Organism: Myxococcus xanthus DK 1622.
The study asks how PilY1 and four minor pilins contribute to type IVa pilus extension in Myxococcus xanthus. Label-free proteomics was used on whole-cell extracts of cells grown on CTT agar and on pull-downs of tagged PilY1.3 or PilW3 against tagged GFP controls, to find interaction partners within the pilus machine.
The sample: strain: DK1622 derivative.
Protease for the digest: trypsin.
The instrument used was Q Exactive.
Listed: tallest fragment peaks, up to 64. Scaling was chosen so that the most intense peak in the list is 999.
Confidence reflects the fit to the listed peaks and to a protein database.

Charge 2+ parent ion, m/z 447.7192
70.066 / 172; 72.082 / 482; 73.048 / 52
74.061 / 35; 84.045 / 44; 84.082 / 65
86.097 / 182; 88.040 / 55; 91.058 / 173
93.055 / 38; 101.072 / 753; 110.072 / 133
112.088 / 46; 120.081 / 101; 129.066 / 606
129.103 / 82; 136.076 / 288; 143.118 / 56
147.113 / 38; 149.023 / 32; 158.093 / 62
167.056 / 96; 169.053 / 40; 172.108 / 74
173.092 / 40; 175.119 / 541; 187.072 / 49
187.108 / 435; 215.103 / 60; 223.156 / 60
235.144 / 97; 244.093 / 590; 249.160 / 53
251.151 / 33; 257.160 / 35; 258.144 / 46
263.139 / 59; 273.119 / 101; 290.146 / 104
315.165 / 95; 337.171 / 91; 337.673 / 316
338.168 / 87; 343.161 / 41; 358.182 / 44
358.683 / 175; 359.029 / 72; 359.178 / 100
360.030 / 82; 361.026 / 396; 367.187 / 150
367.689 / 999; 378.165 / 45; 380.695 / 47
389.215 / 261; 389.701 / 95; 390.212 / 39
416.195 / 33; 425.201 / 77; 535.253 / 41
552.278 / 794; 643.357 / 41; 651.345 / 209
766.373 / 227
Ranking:
* GADVYVDR (near certain, 99%)
Molecular formula: C38H59N11O14 | Theoretical neutral mass: 893.4243 Da | Matched intensity: 57% | Backbone bonds with an ion: 6 of 7 | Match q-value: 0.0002 | Protein's organism: Myxococcus xanthus | Stretches of unproven order: G1-A2
Fragment matches: y1 at 175.119, y2 at 290.146, y3 at 389.215, y4 at 552.278, y5 at 651.345, y6 at 766.373, b2 at 129.066, b3 at 244.093, b4 at 343.161, y1-NH3 at 158.093, y2-NH3 at 273.119, y4-NH3 at 535.253, a2 at 101.072, a4 at 315.165, int. AD at 187.072, int. DV-CO at 187.108, int. DV at 215.103, int. VY-CO at 235.144, int. VY at 263.139, int. DVY at 378.165, Imm-V at 72.082, Imm-D at 88.040, Imm-R-NH3 at 112.088, Imm-Y at 136.076